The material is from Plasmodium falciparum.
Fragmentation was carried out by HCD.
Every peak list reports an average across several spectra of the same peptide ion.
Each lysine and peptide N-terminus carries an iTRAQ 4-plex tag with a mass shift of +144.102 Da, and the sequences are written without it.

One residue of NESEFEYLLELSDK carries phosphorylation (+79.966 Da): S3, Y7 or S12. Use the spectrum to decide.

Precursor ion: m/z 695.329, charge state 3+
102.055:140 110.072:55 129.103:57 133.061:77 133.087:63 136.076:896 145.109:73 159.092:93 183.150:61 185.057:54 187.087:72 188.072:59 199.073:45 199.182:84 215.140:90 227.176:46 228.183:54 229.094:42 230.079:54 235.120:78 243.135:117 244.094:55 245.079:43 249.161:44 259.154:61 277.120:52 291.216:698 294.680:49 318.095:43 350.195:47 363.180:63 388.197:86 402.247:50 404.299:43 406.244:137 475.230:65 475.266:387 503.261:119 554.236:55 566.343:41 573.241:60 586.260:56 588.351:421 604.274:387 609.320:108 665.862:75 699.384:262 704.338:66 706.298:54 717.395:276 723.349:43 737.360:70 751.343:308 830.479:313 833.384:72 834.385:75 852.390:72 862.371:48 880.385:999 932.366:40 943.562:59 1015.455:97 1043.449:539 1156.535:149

The site is S12, and the peptide is written NESEFEYLLELS[+79.9663]DK. Checked against y3 at 573.241, b7 at 1043.449 and b8 at 1156.535: S12 fits, no fit for Y7. The site that agrees with b4 at 604.274, b6 at 880.385 and b7 at 1043.449 is S12 and not S3.

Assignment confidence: very high, 99%
Peak identities:
102.055: immonium E
136.076: immonium Y
145.109: cleaved tag
199.182: internal LL-CO
215.140: internal LE-CO
227.176: internal LL
243.135: internal LE
259.154: b1
277.120: internal EF
291.216: y1
294.680: y4-H3PO4 2+
388.197: b2
406.244: y2
475.230: b3
475.266: y3-H3PO4
573.241: y3
586.260: b4-H2O
588.351: y4-H3PO4
604.274: b4
717.395: y5-H3PO4
723.349: a5
751.343: b5
830.479: y6-H3PO4
852.390: a6
862.371: b6-H2O
880.385: b6
943.562: y7-H3PO4
1015.455: a7
1043.449: b7
1156.535: b8